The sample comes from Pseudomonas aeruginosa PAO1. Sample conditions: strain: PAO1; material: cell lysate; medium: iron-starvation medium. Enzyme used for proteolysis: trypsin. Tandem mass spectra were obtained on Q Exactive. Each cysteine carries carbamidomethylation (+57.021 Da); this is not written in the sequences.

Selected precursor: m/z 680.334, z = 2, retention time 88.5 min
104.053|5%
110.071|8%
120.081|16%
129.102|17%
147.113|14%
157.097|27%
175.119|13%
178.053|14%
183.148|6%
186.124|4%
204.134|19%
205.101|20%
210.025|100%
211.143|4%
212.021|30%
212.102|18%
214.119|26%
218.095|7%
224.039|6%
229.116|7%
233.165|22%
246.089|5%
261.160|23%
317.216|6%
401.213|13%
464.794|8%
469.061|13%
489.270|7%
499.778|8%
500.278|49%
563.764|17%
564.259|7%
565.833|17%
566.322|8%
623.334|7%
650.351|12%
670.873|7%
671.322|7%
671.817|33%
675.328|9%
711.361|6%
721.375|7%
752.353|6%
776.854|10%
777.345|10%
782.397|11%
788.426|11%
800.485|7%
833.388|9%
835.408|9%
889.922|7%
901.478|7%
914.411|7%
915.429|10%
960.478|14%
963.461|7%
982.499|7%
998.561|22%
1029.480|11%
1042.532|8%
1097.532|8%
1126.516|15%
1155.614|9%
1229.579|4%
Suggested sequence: NMDSLANRWPR (90%)
Modified residues: none
Chemical formula: C57H90N20O17S
Calculated mass: 1358.6514 Da
Explained intensity: 17%
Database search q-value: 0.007
Protein's organism: Pseudomonas aeruginosa
Precursor neutral mass: 1358.653 Da
Marked peaks:
175.119 → y1
500.278 → y8^2
246.089 → b2
711.361 → y5-17
782.397 → y6-17
1097.532 → y9-17
218.095 → a2
671.322 → precursor-18^2
671.817 → precursor-17^2
104.053 → immonium M